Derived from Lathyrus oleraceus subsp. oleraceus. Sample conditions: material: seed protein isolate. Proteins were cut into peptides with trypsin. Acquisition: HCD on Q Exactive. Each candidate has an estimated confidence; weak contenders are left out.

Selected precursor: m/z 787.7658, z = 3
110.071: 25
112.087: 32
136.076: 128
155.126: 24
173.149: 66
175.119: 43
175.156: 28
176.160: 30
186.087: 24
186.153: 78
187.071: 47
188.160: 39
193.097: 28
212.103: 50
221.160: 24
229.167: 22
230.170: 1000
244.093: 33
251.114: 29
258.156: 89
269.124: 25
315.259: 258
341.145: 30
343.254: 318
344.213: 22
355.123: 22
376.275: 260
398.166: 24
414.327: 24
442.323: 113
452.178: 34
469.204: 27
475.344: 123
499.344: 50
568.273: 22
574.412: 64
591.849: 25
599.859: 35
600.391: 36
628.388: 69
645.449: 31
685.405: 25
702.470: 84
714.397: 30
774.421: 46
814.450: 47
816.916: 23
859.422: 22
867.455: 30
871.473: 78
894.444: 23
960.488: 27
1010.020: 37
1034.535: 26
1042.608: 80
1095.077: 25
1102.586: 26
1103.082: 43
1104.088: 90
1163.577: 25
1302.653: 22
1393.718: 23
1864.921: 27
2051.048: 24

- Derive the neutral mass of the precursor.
  Neutral mass = 3 × (m/z − 1.00728) = 2360.276 Da.

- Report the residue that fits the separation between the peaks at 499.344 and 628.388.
  The residue mass of glutamate (E) is 129.043, which matches the gap of 129.044.

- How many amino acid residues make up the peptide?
  The peptide is 18 residues long.

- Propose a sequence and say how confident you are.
  (tmt)-IVGEGEGYERPNEGAVVK(tmt)
How sure: near certain

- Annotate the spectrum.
  112.087 immonium R-17, 136.076 immonium Y, 187.071 GE internal, 212.103 PN internal, 230.170 whole tag, 244.093 NE internal, 315.259 a1, 341.145 PNE internal, 343.254 b1, 376.275 y1, 398.166 PNEG internal, 414.327 a2, 442.323 b2, 469.204 PNEGA internal, 475.344 y2, 499.344 b3, 568.273 PNEGAV internal, 574.412 y3, 599.859 y9^2, 600.391 a4, 628.388 b4, 645.449 y4, 685.405 b5, 702.470 y5, 774.421 y12^2, 814.450 b6, 867.455 y14^2, 871.473 b7, 894.444 b15^2, 960.488 y16^2, 1010.020 y17^2, 1034.535 b8, 1042.608 y8, 1163.577 b9, 1302.653 b10-17

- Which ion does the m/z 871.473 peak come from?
  m/z 871.473: b7, the first 7 residues (IVGEGEG), charge 1+.

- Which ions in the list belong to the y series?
  y1, y2, y3, y4, y5, y8, y9, y12, y14, y16 and y17.

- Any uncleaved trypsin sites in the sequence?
  Zero missed sites.